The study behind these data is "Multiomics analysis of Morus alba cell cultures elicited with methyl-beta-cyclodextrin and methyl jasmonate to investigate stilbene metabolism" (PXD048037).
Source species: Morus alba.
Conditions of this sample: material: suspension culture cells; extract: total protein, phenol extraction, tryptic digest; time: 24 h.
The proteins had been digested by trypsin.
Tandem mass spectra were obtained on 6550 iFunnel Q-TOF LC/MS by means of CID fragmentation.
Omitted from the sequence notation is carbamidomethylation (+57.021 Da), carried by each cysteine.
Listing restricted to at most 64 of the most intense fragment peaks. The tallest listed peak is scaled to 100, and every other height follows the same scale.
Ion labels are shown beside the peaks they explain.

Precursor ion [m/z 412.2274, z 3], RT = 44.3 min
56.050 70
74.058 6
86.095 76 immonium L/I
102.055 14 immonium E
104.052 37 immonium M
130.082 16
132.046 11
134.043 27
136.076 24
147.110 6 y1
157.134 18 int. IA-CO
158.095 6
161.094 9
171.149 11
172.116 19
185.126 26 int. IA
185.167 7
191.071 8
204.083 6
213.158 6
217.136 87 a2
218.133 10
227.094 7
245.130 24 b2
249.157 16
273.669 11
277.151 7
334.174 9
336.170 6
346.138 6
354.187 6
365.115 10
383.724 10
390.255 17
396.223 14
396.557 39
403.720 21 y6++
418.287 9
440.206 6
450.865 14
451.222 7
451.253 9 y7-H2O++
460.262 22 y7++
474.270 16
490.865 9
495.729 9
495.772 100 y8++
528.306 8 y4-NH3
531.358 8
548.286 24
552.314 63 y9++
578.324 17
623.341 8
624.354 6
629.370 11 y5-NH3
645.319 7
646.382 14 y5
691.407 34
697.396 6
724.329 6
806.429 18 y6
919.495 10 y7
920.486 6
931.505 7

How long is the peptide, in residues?
The peptide has 10 residues.

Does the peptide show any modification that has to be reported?
None to report.

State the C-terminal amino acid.
Lysine (K).

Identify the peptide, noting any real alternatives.
MIAICTELRK
Confidence: confident, 99%

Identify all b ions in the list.
b2.

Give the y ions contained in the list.
y1, y5, y6, y7, y8 and y9.